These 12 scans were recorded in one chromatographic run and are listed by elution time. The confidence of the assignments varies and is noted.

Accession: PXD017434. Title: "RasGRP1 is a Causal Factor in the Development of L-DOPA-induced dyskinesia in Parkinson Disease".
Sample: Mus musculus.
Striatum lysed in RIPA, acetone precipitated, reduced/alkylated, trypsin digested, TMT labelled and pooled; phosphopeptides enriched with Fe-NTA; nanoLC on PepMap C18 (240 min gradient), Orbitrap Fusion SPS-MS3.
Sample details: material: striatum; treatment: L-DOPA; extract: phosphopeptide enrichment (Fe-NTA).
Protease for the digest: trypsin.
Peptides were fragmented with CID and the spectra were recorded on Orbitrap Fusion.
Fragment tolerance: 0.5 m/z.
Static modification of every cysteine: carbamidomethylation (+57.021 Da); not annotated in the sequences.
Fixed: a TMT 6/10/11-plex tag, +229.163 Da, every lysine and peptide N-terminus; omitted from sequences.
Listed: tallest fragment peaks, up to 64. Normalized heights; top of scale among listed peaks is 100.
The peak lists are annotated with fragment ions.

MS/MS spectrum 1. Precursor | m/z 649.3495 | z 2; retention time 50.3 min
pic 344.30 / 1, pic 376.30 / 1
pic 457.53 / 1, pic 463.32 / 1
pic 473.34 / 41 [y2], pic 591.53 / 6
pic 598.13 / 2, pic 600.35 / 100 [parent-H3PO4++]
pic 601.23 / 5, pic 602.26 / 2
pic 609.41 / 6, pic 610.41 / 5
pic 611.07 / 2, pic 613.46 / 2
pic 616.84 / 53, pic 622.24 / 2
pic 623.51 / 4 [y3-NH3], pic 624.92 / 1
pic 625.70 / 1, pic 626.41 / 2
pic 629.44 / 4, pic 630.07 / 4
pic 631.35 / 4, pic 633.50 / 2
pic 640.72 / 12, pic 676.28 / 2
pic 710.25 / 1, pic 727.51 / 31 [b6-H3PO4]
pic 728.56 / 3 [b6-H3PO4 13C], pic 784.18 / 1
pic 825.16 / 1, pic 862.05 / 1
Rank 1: NLGSGS(ph)PK (prob. 98%)
Elemental formula: C47[13C]8H95N12[15N]2O19P; Calculated mass: 1296.6845 Da; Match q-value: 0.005

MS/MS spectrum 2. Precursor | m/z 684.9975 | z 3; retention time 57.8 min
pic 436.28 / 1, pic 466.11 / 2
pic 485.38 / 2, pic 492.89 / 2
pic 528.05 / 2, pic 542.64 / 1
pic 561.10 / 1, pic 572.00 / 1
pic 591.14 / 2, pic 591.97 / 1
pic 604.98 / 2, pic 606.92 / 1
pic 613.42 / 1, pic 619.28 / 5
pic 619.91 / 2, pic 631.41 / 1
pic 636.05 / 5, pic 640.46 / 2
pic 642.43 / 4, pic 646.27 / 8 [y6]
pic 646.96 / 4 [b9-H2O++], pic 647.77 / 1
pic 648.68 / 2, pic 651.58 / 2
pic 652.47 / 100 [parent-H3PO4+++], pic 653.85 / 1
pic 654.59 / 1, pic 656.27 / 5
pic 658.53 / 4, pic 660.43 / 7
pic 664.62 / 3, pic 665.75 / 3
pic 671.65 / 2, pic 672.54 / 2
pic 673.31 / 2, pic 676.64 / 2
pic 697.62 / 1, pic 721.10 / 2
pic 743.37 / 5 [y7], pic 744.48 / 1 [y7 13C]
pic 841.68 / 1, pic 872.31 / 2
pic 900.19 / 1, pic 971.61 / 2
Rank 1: ESS(ph)REALVEPASESPR (prob. 15%); alternatively ES(ph)SREALVEPASESPR (prob. 15%); alternatively none of these (prob. 70%)
The fragments leave the site open.

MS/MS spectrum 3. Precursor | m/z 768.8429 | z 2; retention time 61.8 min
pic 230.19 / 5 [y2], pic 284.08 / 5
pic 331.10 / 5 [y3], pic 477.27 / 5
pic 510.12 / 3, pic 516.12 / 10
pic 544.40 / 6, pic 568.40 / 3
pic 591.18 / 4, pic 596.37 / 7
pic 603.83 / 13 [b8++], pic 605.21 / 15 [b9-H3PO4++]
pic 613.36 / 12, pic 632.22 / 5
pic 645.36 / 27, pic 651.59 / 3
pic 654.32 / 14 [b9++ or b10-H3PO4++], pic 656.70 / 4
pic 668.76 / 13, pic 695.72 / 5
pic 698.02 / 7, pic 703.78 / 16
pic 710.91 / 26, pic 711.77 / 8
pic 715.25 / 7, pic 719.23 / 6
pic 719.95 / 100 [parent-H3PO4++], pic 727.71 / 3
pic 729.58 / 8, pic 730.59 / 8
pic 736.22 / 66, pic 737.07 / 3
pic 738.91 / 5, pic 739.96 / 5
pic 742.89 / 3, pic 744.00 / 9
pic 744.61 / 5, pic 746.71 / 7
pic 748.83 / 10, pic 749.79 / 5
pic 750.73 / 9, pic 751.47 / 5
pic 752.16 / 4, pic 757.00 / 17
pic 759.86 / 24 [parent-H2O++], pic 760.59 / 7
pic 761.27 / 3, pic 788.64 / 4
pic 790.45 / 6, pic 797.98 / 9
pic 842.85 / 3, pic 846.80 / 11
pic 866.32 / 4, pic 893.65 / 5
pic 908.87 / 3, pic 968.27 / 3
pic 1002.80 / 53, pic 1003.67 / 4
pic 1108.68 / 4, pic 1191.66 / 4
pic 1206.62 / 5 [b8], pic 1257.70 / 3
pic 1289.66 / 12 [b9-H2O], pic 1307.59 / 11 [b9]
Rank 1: T(ph)ESIEEHATPN (prob. 75%); alternatively TES(ph)IEEHATPN (prob. 15%)
The fragments leave the site open.

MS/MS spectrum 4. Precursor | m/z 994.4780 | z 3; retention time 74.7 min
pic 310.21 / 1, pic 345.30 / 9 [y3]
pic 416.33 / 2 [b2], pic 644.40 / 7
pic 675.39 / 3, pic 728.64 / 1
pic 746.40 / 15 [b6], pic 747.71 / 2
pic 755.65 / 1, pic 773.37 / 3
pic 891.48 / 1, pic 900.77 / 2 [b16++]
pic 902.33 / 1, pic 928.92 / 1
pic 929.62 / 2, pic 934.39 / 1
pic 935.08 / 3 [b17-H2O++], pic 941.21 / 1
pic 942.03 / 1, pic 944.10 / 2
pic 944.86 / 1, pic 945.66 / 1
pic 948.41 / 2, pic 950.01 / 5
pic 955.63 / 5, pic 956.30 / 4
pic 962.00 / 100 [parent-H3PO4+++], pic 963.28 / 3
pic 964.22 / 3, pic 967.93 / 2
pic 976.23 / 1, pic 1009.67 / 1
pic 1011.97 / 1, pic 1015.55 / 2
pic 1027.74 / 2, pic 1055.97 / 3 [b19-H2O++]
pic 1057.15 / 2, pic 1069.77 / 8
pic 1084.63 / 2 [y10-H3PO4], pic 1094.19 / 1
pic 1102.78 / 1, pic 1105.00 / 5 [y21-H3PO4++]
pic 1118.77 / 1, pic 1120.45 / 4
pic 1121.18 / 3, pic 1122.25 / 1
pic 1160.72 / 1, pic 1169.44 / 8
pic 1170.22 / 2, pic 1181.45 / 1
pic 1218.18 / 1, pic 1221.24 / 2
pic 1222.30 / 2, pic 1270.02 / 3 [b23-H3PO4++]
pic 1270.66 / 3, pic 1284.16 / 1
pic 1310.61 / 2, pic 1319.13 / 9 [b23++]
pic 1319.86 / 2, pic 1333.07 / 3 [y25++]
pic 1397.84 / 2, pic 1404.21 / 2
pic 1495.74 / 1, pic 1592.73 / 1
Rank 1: SVTSAAPPSPATTHQHSLEEPS(ph)N(deam)GIR (prob. 80%); alternatively none of these (prob. 20%)

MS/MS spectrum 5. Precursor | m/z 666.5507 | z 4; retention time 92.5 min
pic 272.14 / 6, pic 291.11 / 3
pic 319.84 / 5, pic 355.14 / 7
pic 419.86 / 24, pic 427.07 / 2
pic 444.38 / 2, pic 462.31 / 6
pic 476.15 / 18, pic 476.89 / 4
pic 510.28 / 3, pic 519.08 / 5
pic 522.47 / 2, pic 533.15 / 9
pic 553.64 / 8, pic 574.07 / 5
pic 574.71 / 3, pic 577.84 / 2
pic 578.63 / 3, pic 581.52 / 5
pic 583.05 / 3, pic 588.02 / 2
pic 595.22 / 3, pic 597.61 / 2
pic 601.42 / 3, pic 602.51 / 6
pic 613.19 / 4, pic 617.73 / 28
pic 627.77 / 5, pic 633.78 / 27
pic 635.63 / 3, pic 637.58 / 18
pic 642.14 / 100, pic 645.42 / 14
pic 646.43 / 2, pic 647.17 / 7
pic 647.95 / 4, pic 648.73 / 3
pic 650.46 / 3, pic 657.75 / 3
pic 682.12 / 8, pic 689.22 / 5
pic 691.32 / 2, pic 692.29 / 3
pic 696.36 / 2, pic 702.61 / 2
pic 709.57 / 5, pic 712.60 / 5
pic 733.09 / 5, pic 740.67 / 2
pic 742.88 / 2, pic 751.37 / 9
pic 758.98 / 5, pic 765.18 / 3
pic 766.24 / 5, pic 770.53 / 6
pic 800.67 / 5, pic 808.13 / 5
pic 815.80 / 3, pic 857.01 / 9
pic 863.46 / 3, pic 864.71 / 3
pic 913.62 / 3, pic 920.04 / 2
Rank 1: no reliable match

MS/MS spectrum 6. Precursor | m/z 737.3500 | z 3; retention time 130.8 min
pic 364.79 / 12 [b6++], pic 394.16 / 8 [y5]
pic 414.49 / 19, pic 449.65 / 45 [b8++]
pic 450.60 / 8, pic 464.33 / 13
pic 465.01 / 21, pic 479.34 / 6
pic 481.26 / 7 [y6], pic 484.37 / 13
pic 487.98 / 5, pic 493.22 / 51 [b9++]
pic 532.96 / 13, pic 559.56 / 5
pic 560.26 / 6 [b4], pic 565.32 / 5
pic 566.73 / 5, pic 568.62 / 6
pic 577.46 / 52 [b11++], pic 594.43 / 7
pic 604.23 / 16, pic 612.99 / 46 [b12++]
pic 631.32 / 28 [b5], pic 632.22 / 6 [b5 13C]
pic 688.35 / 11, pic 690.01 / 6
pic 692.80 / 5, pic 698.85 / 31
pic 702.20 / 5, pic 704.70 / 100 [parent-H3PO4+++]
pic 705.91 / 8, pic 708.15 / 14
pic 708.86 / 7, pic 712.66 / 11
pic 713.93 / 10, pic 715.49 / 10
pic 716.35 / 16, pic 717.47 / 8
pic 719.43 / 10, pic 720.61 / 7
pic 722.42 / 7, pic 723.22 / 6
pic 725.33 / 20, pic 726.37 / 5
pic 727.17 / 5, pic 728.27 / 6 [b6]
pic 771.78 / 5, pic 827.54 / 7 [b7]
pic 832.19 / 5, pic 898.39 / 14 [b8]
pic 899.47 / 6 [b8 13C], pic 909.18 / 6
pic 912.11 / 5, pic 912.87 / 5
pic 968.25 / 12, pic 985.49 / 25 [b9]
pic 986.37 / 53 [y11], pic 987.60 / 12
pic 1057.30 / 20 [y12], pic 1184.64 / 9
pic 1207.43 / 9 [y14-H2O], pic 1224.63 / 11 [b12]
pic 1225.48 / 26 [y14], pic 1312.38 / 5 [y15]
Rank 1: ASTAAPVASPAAPS(ph)PGSSGGGGF (prob. 80%); alternatively ASTAAPVASPAAPSPGS(ph)SGGGGF (prob. 10%)
The fragments leave the site open.

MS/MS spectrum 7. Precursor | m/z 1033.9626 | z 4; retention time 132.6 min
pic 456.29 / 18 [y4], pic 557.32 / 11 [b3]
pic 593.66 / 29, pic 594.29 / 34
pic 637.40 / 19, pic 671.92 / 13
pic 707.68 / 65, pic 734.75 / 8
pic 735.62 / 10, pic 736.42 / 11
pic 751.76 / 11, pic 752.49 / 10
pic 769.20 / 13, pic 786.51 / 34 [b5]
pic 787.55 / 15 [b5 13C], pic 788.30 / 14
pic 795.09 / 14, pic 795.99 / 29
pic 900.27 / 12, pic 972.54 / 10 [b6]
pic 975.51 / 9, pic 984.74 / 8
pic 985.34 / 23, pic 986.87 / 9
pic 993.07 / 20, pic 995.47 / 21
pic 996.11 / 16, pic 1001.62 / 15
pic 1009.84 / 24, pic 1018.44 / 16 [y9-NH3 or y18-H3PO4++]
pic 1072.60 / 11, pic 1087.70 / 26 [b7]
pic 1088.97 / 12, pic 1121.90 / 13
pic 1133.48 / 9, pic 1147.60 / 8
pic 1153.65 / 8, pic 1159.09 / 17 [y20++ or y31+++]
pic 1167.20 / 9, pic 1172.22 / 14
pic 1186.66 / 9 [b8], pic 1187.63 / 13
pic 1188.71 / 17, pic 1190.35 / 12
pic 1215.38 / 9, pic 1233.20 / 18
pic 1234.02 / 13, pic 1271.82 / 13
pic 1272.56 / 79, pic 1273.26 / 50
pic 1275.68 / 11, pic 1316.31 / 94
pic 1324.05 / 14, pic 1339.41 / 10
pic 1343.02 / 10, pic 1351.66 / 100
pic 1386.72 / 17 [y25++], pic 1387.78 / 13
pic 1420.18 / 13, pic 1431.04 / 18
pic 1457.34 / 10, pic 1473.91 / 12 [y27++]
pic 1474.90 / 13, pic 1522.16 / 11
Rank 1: VVETQWDVSSAASPESPEECARPEEPAS(ph)PEDPPSR at M+1 (prob. 25%); alternatively VVETQWDVSSAASPES(ph)PEECARPEEPASPEDPPSR at M+1 (prob. 5%); alternatively none of these (prob. 70%)
The fragments leave the site open.

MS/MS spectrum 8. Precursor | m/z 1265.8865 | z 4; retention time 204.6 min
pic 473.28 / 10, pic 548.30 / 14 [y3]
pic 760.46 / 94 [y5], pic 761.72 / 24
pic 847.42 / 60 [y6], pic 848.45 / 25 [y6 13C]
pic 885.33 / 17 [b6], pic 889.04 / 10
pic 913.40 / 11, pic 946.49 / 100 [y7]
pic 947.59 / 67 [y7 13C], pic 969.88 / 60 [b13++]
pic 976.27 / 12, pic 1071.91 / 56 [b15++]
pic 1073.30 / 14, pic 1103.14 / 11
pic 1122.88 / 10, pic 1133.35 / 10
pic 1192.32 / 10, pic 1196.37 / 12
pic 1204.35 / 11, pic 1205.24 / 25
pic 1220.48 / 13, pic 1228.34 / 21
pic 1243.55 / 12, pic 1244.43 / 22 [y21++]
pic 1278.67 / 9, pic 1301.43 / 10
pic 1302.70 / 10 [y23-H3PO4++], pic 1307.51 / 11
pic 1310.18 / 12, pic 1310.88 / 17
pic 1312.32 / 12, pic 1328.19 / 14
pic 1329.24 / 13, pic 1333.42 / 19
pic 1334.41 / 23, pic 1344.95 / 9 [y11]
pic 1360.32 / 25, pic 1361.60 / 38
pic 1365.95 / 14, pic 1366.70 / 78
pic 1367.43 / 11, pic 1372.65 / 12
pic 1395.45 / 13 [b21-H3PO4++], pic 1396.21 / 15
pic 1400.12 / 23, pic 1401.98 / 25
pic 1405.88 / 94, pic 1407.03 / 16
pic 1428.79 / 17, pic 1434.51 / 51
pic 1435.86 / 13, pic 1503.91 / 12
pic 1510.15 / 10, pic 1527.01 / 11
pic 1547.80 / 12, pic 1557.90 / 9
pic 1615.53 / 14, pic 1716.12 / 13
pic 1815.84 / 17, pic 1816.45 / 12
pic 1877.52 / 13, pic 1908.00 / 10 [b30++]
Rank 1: TQEPAEPQKDELLGFTDQSFS(ph)PEDAESLSVLSVVSPDTAK at M+1 (prob. 50%); alternatively TQEPAEPQKDELLGFTDQS(ph)FSPEDAESLSVLSVVSPDTAK at M+1 (prob. 10%); alternatively TQEPAEPQKDELLGFTDQSFSPEDAES(ph)LSVLSVVSPDTAK at M+1 (prob. 10%); alternatively TQEPAEPQKDELLGFTDQSFSPEDAESLS(ph)VLSVVSPDTAK at M+1 (prob. 10%); alternatively none of these (prob. 20%)
The fragments leave the site open.

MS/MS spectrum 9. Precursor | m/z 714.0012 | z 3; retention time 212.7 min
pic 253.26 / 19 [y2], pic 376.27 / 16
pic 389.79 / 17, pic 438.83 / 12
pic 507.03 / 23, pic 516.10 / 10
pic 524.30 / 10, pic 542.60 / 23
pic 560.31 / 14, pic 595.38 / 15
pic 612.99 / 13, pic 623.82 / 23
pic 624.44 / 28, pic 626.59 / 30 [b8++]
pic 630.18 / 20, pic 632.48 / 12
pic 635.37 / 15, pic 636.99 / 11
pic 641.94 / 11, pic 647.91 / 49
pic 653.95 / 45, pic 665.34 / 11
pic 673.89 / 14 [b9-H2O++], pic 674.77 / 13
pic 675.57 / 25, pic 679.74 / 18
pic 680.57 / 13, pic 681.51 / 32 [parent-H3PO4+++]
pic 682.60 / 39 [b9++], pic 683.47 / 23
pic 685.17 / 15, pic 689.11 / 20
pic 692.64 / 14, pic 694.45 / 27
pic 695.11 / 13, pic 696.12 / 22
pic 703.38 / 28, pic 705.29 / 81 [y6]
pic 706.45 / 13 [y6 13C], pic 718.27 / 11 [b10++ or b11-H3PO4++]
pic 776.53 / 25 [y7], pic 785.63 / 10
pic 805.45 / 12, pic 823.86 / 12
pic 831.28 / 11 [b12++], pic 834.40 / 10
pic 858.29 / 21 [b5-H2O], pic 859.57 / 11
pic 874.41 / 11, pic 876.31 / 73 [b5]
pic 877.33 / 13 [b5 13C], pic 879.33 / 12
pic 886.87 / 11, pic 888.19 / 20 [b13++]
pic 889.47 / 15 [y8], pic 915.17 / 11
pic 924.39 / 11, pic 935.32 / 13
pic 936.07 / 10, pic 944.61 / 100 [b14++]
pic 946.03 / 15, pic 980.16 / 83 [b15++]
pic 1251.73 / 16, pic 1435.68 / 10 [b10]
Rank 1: TFCGT(ph)PDYIAPEIIAY (prob. 60%); alternatively T(ph)FCGTPDYIAPEIIAY (prob. 20%); alternatively TFCGTPDY(ph)IAPEIIAY (prob. 10%)
The fragments leave the site open.

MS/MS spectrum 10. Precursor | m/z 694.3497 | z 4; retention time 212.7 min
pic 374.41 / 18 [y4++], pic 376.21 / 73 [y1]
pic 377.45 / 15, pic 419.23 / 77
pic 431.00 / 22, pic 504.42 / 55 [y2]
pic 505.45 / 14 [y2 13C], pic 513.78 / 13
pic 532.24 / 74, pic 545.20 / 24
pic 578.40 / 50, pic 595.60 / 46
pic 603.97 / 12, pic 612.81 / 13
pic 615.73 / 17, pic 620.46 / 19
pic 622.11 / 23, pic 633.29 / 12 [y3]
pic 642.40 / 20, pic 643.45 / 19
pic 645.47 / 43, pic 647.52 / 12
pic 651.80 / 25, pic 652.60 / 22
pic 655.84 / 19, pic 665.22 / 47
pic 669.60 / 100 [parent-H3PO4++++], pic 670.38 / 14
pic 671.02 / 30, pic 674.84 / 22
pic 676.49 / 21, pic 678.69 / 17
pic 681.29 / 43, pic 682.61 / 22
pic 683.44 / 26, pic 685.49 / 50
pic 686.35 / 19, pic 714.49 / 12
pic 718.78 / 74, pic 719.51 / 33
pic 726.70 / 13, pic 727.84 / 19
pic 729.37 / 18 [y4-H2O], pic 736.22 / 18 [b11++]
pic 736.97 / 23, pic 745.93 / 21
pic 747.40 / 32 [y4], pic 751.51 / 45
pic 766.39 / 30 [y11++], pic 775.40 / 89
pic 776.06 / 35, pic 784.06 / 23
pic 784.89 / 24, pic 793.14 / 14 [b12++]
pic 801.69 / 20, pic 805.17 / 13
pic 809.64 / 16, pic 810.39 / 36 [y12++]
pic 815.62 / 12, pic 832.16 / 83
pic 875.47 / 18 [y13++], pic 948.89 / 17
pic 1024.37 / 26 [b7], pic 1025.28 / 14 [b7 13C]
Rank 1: AAQS(ph)LDEMSQTITDLLNEQK at M+1 (prob. 70%); alternatively AAQSLDEMS(ph)QTITDLLNEQK at M+1 (prob. 25%)
The fragments leave the site open.

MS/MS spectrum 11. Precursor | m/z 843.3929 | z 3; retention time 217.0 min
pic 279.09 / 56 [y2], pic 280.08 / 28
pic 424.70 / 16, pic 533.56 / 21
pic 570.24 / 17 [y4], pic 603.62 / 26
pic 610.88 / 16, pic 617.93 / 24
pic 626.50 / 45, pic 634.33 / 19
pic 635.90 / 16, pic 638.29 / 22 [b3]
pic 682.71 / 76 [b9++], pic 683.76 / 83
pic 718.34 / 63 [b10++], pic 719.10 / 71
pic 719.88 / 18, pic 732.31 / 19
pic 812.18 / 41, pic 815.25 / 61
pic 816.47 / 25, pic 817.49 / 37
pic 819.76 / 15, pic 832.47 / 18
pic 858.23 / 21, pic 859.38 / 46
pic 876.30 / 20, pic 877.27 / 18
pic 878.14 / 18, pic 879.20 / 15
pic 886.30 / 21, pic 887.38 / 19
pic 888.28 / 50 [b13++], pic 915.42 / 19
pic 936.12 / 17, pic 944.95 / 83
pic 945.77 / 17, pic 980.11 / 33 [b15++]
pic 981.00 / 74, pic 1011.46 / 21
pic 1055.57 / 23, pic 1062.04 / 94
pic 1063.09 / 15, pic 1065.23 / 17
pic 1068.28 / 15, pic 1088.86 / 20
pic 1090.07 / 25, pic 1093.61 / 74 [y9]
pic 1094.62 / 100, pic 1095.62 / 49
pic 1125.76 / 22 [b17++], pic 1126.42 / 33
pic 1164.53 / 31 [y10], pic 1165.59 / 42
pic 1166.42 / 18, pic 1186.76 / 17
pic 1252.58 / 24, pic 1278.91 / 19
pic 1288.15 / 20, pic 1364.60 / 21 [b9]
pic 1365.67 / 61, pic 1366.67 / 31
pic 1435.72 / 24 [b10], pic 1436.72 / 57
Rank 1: TFCGTPDY(ph)IAPEIIAYQPY (prob. 70%); alternatively TFCGT(ph)PDYIAPEIIAYQPY (prob. 15%); alternatively none of these (prob. 15%)
The fragments leave the site open.

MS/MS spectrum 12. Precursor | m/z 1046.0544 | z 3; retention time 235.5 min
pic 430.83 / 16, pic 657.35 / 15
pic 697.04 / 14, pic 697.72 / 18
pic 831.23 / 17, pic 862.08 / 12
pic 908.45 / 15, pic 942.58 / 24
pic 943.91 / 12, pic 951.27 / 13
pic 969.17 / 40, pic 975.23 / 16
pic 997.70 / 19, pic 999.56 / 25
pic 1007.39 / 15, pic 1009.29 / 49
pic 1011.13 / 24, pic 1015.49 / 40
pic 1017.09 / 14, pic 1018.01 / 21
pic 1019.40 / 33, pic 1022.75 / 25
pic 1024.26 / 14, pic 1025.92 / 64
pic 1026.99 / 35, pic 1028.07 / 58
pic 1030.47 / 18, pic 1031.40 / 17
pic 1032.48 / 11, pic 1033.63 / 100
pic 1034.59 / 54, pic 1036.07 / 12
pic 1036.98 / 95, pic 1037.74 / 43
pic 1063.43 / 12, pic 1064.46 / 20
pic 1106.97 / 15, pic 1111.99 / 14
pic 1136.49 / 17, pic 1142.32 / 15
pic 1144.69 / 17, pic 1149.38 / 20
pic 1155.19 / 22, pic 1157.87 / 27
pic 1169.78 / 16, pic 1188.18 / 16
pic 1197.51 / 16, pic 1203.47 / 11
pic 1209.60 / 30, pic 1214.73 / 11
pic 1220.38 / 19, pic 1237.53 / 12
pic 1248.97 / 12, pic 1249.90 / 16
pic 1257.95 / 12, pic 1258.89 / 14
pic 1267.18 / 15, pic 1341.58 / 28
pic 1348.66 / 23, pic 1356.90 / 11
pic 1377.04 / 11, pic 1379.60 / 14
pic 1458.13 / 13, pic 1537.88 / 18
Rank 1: no confident match